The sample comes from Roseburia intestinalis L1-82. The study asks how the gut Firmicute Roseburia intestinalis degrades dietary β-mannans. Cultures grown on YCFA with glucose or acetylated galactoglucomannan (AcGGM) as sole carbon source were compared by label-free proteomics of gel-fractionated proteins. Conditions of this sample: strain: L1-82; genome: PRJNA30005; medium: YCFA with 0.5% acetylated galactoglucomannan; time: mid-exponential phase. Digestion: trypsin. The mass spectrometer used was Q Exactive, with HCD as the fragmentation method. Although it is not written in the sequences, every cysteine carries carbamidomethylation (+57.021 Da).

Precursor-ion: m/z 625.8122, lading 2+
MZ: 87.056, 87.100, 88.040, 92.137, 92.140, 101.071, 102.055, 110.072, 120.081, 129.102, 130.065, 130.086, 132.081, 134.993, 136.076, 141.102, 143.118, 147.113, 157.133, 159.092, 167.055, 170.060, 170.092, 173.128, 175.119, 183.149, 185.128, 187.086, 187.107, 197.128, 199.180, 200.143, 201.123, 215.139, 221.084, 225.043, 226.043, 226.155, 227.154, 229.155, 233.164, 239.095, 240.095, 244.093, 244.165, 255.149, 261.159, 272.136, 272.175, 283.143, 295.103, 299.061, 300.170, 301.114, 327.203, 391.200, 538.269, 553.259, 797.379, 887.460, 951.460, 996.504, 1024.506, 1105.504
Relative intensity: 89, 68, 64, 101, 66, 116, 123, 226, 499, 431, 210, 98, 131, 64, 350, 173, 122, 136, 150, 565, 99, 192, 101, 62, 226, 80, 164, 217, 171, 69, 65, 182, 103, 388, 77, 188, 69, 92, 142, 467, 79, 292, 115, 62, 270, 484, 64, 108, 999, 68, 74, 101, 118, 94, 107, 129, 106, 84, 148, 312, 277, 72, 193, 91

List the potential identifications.
WIADNLFM[Oxidation]PK
Certainty: probable

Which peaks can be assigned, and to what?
{"y1": 147.113, "y2": 244.165, "y3": 391.200, "y4": 538.269, "y8": 951.460, "b2": 300.170, "y1-H2O": 129.102, "y1-NH3": 130.086, "y2-H2O": 226.155, "y3-CH4SO": 327.203, "y8-CH4SO": 887.460, "a2": 272.175, "ADN internal": 301.114, "imm(N)": 87.056, "imm(D)": 88.040, "imm(F)": 120.081, "imm(W)": 159.092}

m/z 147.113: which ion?
The ion y1 gives the peak at m/z 147.113; it corresponds to the last residue (K), charge 1+.

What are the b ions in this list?
b2.

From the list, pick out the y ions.
y1, y2, y3, y4 and y8.